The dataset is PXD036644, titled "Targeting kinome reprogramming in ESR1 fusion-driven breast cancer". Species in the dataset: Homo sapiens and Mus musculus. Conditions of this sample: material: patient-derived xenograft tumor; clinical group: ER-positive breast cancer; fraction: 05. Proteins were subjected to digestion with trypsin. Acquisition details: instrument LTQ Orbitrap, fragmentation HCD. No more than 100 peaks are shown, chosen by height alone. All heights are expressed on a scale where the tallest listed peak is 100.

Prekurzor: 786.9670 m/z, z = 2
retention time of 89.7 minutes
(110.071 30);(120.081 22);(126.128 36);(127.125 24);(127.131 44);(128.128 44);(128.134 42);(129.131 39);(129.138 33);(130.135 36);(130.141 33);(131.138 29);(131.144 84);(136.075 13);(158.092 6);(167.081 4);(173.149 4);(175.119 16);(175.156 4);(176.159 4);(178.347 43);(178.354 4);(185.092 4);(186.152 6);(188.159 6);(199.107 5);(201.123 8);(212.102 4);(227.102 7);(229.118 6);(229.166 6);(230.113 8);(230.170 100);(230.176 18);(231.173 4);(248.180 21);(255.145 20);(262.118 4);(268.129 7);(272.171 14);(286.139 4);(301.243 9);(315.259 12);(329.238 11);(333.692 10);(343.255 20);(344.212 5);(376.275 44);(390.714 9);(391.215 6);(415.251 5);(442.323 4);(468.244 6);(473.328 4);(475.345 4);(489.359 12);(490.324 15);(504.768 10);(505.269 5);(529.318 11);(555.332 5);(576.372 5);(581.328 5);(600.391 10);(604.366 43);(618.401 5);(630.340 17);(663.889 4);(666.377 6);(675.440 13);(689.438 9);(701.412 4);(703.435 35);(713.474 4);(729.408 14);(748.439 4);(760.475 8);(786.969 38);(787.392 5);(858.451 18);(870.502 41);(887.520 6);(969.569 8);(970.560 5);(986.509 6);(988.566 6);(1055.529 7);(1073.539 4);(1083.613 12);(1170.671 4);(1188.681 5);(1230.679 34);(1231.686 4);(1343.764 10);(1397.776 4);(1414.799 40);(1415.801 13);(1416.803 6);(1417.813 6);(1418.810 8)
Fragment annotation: immonium F at 120.081, tag reporter at 126.128, tag reporter at 127.125, tag reporter at 127.131, tag reporter at 128.128, tag reporter at 128.134, tag reporter at 129.131, tag reporter at 129.138, tag reporter at 130.135, tag reporter at 130.141, tag reporter at 131.138, tag reporter at 131.144, y1-NH3 at 158.092, y1 at 175.119, whole tag at 230.170, whole tag+i at 231.173, y2-NH3 at 255.145, internal-PST-H2O at 268.129, y2 at 272.171, internal-PST at 286.139, a1 at 315.259, b1 at 343.255, b2 at 490.324, a3 at 576.372, b3 at 604.366, a4 at 675.440, b4 at 703.435, p²⁺ at 786.969, y8 at 870.502, b6 at 887.520, y9 at 969.569, b7-H2O at 970.560, b7 at 988.566, y10 at 1083.613, b9-H2O at 1170.671, b9 at 1188.681, y11 at 1230.679, y11+i at 1231.686
Interpretation: [TMT6plex]-IFNVPSTLSLPR
Confidence in the match: 0.99
Elemental formula: C70[13C]4H122N17[15N]O19 | Bond coverage: 9 of 11 | From protein: Matrix metalloproteinase-19 (Mmp19, Q9JHI0) | Protein positions: 114-125 | Order not fixed by the main ion series: P5-S6, L8-S9